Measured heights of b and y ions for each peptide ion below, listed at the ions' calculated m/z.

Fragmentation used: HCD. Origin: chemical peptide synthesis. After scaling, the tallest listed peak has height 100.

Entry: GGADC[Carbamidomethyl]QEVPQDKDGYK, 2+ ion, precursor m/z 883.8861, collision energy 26
147.1128[3] <y1> / 301.1143[2] <b4> / 367.1976[14] <y3> / 461.1449[4] <b5> / 482.2245[4] <y4> / 589.2035[5] <b6> / 610.3195[9] <y5> / 718.2461[10] <b7> / 725.3464[4] <y6> / 733.8326[20] <y12^2+> /
791.3461[8] <y13^2+> / 810.8334[3] <b15^2+> / 817.3145[32] <b8> / 826.8647[3] <y14^2+> / 853.4050[2] <y7> / 855.3754[2] <y15^2+> / 950.4578[100] <y8> / 1049.5262[14] <y9> / 1157.4528[2] <b11> / 1178.5688[8] <y10> /
1306.6273[3] <y11> / 1400.5747[5] <b13>

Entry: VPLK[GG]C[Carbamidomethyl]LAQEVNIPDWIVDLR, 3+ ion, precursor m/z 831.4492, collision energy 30
175.1190[2] <y1> / 197.1284[2] <b2> / 288.2030[16] <y2> / 310.2125[2] <b3> / 403.2299[3] <y3> / 502.2984[5] <y4> / 507.2744[17] <y8^2+> / 512.7841[3] <b8^2+> / 552.3504[2] <b4> / 563.8164[4] <y9^2+> /
577.3054[13] <b9^2+> / 615.3824[5] <y5> / 626.8395[8] <b10^2+> / 683.8610[12] <b11^2+> / 712.3810[1] <b5> / 740.4030[15] <b12^2+> / 801.4617[13] <y6> / 825.4651[4] <b6> / 896.5023[7] <b7> / 916.4887[5] <y7> /
939.4825[1] <b15^2+> / 1013.5414[100] <y8> / 1024.5608[7] <b8> / 1126.6255[6] <y9> / 1153.6034[6] <b9> / 1240.6685[12] <y10> / 1252.6719[3] <b10> / 1339.7368[1] <y11> / 1366.7147[3] <b11> / 1479.7988[4] <b12>

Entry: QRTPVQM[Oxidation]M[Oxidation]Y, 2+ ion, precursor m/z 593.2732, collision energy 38
182.0812[10] <y1> / 242.1373[3] <b4^2+> / 285.1670[30] <b2> / 291.6715[8] <b5^2+> / 329.1166[33] <y2> / 355.7008[33] <b6^2+> / 386.2146[22] <b3> / 429.2185[17] <b7^2+> / 476.1520[15] <y3> / 483.2674[3] <b4> /
502.7362[2] <b8^2+> / 582.3358[98] <b5> / 710.3944[100] <b6> / 857.4298[23] <b7> / 1004.4652[2] <b8>

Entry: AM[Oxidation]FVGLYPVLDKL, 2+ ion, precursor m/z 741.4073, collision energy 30
219.0798[100] <b2> / 260.1969[17] <y2> / 366.1482[82] <b3> / 375.2238[16] <y3> / 465.2166[13] <b4> / 488.3079[16] <y4> / 635.3221[9] <b6> / 684.4291[77] <y6> / 798.3855[7] <b7> / 847.4924[42] <y7> /
960.5764[9] <y8> / 1017.5979[90] <y9> / 1116.6664[31] <y10> / 1263.7347[50] <y11>

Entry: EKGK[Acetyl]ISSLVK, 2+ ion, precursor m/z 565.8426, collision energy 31
147.1128[42] <y1> / 246.1812[22] <y2> / 258.1448[5] <b2> / 315.1663[3] <b3> / 359.2653[5] <y3> / 386.7136[1] <b7^2+> / 446.2973[10] <y4> / 485.2718[6] <b4> / 501.3213[33] <y9^2+> / 533.3293[44] <y5> /
598.3559[6] <b5> / 646.4134[41] <y6> / 685.3879[1] <b6> / 772.4199[6] <b7> / 816.5189[10] <y7> / 873.5404[100] <y8> / 885.5040[12] <b8> / 984.5724[7] <b9>

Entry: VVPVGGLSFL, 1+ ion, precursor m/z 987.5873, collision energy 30
199.1441[6] <b2> / 279.1703[10] <y2> / 296.1969[10] <b3> / 366.2024[7] <y3> / 452.2867[4] <b5> / 509.3082[7] <b6> / 593.3293[9] <y6> / 622.3923[13] <b7> / 709.4243[5] <b8> / 789.4505[100] <y8> /
856.4927[5] <b9> / 888.5189[3] <y9>